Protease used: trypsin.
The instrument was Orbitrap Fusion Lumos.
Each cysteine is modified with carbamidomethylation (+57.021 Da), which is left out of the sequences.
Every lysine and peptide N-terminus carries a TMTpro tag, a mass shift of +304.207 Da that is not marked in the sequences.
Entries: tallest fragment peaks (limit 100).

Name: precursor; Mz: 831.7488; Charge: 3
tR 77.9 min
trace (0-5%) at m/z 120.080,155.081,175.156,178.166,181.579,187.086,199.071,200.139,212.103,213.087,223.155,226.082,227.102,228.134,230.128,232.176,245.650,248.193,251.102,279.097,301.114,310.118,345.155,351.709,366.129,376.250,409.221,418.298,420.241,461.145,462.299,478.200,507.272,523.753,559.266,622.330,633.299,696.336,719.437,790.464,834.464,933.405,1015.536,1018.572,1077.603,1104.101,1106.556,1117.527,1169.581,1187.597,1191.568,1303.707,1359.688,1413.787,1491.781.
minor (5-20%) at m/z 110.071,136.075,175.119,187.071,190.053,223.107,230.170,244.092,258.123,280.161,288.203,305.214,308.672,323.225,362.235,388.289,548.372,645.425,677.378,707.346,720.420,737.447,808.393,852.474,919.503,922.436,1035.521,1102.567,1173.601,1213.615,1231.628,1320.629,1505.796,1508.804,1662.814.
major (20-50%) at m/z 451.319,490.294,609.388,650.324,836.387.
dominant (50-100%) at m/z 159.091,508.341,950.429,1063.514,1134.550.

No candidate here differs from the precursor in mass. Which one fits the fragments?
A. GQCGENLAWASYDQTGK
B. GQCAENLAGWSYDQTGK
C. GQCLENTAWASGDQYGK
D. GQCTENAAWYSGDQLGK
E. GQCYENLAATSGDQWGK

A

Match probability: 99%
Identified fragments:
m/z 1063.514: b7
m/z 950.429: b6
m/z 1134.550: b8
m/z 508.341: y2
m/z 159.091: imm W
m/z 836.387: b5
m/z 451.319: y1
m/z 650.324: b3
m/z 609.388: y3
m/z 490.294: b2
m/z 305.214: cleaved tag
m/z 136.075: imm Y
m/z 707.346: b4
m/z 852.474: y5
m/z 720.420: y4-NH3
m/z 1102.567: y7
m/z 187.071: int. GE
m/z 223.107: int. SY-CO
m/z 1035.521: a7
m/z 258.123: int. AW
m/z 362.235: b1
m/z 922.436: a6
m/z 1173.601: y8
m/z 737.447: y4
m/z 1320.629: b9
m/z 244.092: int. EN
m/z 808.393: a5
m/z 301.114: int. GEN
m/z 933.405: b6-NH3
m/z 1117.527: b8-NH3
m/z 461.145: int. CGEN
m/z 462.299: a2
m/z 1106.556: a8
m/z 279.097: int. YD
m/z 633.299: b3-NH3
m/z 230.128: int. AW-CO
m/z 622.330: a3
m/z 251.102: int. SY
m/z 366.129: int. SYD
m/z 200.139: int. NL-CO
m/z 834.464: y5-H2O
m/z 345.155: int. WAS
m/z 1015.536: y6
m/z 719.437: y4-H2O
m/z 228.134: int. NL
m/z 1359.688: y9
m/z 226.082: int. EN-H2O